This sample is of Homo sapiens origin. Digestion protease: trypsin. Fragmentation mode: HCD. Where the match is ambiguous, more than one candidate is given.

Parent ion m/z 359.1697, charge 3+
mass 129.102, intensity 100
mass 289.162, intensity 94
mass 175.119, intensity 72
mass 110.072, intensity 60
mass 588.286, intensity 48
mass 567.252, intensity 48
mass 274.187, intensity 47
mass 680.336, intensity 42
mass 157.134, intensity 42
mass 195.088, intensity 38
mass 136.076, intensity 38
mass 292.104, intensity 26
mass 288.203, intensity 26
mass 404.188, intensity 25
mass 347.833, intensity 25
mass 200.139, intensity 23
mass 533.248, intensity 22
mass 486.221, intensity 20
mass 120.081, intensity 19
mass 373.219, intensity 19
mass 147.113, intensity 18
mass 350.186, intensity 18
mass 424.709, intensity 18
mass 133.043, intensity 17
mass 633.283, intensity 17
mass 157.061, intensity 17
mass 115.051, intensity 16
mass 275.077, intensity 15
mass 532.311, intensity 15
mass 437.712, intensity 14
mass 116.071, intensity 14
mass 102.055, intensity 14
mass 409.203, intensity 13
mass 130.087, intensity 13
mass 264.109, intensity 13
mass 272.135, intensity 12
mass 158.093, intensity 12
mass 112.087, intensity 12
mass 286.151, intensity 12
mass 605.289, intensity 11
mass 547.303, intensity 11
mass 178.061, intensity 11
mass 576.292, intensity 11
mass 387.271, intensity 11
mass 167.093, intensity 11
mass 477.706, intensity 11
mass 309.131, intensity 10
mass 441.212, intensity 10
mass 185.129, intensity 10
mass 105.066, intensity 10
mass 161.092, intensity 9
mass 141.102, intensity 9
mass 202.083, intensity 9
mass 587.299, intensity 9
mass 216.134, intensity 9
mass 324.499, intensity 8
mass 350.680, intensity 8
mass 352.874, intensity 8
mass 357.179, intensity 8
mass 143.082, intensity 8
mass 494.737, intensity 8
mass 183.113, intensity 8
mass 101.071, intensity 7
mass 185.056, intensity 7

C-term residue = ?
R, arginine.

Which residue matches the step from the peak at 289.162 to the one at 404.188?
Observed 115.026, residue mass 115.027, matched to aspartate (D).

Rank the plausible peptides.
SNGHIYDNR
Conf.: 99%

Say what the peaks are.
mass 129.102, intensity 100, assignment unassigned
mass 289.162, intensity 94, assignment y2
mass 175.119, intensity 72, assignment y1
mass 110.072, intensity 60, assignment H immonium
mass 588.286, intensity 48, assignment unassigned
mass 567.252, intensity 48, assignment y4
mass 274.187, intensity 47, assignment unassigned
mass 680.336, intensity 42, assignment y5
mass 157.134, intensity 42, assignment unassigned
mass 195.088, intensity 38, assignment unassigned
mass 136.076, intensity 38, assignment Y immonium
mass 292.104, intensity 26, assignment unassigned
mass 288.203, intensity 26, assignment unassigned
mass 404.188, intensity 25, assignment y3
mass 347.833, intensity 25, assignment unassigned
mass 200.139, intensity 23, assignment unassigned
mass 533.248, intensity 22, assignment unassigned
mass 486.221, intensity 20, assignment y8-NH3²⁺
mass 120.081, intensity 19, assignment unassigned
mass 373.219, intensity 19, assignment unassigned
mass 147.113, intensity 18, assignment unassigned
mass 350.186, intensity 18, assignment unassigned
mass 424.709, intensity 18, assignment unassigned
mass 133.043, intensity 17, assignment unassigned
mass 633.283, intensity 17, assignment unassigned
mass 157.061, intensity 17, assignment unassigned
mass 115.051, intensity 16, assignment unassigned
mass 275.077, intensity 15, assignment unassigned
mass 532.311, intensity 15, assignment unassigned
mass 437.712, intensity 14, assignment y7²⁺
mass 116.071, intensity 14, assignment unassigned
mass 102.055, intensity 14, assignment unassigned
mass 409.203, intensity 13, assignment y6²⁺
mass 130.087, intensity 13, assignment unassigned
mass 264.109, intensity 13, assignment unassigned
mass 272.135, intensity 12, assignment y2-NH3
mass 158.093, intensity 12, assignment y1-NH3
mass 112.087, intensity 12, assignment R-NH3 immonium
mass 286.151, intensity 12, assignment unassigned
mass 605.289, intensity 11, assignment unassigned
mass 547.303, intensity 11, assignment unassigned
mass 178.061, intensity 11, assignment unassigned
mass 576.292, intensity 11, assignment unassigned
mass 387.271, intensity 11, assignment unassigned
mass 167.093, intensity 11, assignment unassigned
mass 477.706, intensity 11, assignment unassigned
mass 309.131, intensity 10, assignment int. NGH
mass 441.212, intensity 10, assignment unassigned
mass 185.129, intensity 10, assignment unassigned
mass 105.066, intensity 10, assignment unassigned
mass 161.092, intensity 9, assignment unassigned
mass 141.102, intensity 9, assignment unassigned
mass 202.083, intensity 9, assignment b2
mass 587.299, intensity 9, assignment unassigned
mass 216.134, intensity 9, assignment unassigned
mass 324.499, intensity 8, assignment unassigned
mass 350.680, intensity 8, assignment unassigned
mass 352.874, intensity 8, assignment unassigned
mass 357.179, intensity 8, assignment unassigned
mass 143.082, intensity 8, assignment unassigned
mass 494.737, intensity 8, assignment y8²⁺
mass 183.113, intensity 8, assignment unassigned
mass 101.071, intensity 7, assignment unassigned
mass 185.056, intensity 7, assignment b2-NH3

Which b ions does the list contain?
b2.

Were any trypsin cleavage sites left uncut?
There are none.